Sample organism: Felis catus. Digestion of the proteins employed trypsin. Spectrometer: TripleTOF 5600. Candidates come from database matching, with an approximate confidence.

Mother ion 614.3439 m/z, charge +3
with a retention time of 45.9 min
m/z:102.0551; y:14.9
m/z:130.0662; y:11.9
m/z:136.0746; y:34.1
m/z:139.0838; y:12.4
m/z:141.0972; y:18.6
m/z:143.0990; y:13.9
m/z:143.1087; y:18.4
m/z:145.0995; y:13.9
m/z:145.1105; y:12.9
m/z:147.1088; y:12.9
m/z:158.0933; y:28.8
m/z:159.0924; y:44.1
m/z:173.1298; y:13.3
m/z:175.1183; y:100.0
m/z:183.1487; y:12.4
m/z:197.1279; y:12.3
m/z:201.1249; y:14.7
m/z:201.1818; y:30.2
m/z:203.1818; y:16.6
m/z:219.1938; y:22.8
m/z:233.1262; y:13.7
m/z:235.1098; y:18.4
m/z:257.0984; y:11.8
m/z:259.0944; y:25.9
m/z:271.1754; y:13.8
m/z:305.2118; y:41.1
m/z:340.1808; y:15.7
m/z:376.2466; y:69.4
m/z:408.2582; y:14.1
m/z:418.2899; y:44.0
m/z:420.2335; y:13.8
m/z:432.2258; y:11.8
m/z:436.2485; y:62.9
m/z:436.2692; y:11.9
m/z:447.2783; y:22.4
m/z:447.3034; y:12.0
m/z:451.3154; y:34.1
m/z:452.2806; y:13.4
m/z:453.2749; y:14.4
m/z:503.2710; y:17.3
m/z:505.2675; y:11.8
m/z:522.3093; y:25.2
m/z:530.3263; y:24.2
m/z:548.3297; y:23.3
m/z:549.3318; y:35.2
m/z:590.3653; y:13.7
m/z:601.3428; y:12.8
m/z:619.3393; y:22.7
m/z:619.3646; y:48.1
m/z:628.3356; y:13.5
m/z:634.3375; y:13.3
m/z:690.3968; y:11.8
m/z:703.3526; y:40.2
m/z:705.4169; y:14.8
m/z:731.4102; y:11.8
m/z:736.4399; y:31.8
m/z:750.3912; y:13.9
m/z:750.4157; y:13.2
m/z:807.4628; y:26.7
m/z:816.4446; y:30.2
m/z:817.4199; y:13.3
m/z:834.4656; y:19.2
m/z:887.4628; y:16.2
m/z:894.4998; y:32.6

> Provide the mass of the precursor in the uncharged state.
Multiplying (m/z − 1.00728) by 3 gives a neutral mass of 1840.010 Da.

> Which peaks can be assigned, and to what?
y1-NH3 158.0933, y1 175.1183, y2-NH3 271.1754, cleaved tag 305.2118, b1 376.2466, b2 447.2783, y4-NH3 505.2675, y4 522.3093, b3-H2O 530.3263, b3 548.3297, b4 619.3646, b5 690.3968, y6 736.4399, y7 807.4628, b7-H2O 816.4446, b7 834.4656, y8 894.4998

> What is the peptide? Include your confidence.
(+304.21)-AATAAGSLSATISFLR (0.90)

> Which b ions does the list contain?
b1, b2, b3, b4, b5 and b7.